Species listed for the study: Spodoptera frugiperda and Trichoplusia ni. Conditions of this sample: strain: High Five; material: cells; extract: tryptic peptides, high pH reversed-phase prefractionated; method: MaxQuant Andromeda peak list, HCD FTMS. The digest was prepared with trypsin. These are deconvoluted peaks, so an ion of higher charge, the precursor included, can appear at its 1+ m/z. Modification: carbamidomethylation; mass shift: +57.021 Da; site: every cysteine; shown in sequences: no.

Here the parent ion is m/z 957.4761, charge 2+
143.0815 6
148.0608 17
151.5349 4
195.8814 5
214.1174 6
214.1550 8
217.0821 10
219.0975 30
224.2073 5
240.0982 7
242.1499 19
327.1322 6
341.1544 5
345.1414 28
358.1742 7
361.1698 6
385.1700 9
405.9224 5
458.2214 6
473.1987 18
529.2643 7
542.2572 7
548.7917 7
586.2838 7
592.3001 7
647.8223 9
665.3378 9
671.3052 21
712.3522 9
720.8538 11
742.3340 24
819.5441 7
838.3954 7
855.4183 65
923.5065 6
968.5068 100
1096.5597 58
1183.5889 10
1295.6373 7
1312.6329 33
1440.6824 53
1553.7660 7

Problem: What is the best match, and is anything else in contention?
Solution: KDNPSEALIQSEQIAAAE
Confidence: confident, 99%

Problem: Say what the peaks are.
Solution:
968.5068  b9
855.4183  b8
1096.5597  b10
1440.6824  b13
1312.6329  b12
219.0975  y2
345.1414  int. QSE
742.3340  b7
671.3052  b6
242.1499  int. IQ
473.1987  int. QSEQ
148.0608  y1
720.8538  b13(2+)
217.0821  int. SE
1183.5889  b11
385.1700  int. PSEA
647.8223  b12-H2O(2+)
712.3522  b13-NH3(2+)
214.1550  int. IQ-CO
592.3001  b11(2+)
1553.7660  b14
542.2572  b5
358.1742  b3
548.7917  b10(2+)
838.3954  b8-NH3
327.1322  int. DNP
361.1698  y4
214.1174  int. AAA
458.2214  int. IQSE
143.0815  int. AA

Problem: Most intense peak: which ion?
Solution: The peak at m/z 968.5068 is the ion b9, which here means the first 9 residues (KDNPSEALI), charge 1+.

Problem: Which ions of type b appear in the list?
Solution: b3, b5, b6, b7, b8, b9, b10, b11, b12, b13 and b14.

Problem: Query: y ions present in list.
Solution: y1, y2 and y4.

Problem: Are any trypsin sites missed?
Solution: 1 in total, after K1.